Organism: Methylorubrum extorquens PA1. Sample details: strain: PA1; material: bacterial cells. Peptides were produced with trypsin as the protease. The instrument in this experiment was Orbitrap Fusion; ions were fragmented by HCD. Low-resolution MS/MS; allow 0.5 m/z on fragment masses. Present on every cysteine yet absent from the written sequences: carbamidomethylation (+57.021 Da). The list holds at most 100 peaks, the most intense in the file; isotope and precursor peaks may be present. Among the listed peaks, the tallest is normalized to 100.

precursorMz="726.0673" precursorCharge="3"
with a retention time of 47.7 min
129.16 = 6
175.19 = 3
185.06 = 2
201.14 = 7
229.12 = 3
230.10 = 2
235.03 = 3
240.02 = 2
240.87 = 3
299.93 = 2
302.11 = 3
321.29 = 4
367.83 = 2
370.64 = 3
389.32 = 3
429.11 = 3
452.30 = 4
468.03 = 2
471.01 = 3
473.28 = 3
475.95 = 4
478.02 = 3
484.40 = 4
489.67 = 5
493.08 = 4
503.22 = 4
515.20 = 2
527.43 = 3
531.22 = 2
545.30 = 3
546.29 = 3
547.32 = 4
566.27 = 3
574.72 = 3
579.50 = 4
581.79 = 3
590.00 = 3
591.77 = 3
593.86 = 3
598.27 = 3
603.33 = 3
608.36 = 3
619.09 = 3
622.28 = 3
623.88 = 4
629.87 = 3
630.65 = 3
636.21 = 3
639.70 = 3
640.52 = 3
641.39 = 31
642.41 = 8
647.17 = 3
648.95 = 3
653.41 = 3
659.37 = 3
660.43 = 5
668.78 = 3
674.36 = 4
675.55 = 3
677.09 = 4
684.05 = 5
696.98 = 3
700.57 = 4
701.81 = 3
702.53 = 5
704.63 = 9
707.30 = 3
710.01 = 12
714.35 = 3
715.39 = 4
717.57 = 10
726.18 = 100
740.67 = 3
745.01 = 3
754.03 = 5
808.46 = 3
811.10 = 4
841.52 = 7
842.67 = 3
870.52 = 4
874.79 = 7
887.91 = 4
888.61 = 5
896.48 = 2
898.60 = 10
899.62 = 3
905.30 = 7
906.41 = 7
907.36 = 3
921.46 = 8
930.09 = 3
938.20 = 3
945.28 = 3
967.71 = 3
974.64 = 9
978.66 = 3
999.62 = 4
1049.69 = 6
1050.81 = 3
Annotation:
175.19  y(1)
473.28  y(4)
547.32  b(5)-H2O
641.39  y(6)
642.41  y(6) isotope
710.01  b(15)-H2O++
808.46  b(8)
841.52  y(8)
842.67  y(8) isotope
887.91  b(19)++
898.60  y(9)
899.62  y(9) isotope
921.46  b(9)
978.66  b(10)
999.62  y(10)
1049.69  b(11)
1050.81  b(11) isotope
Best candidate: VPRPDAATIGAQTGTVPAAVQR
Match probability: 0.99
Lower-ranked matches: none
PTMs: none
Formula: C93H158N30O30
Error: +1.9 ppm
Order not shown by the fragments: V1-T8, T15-V16, P17-A18, V20-Q21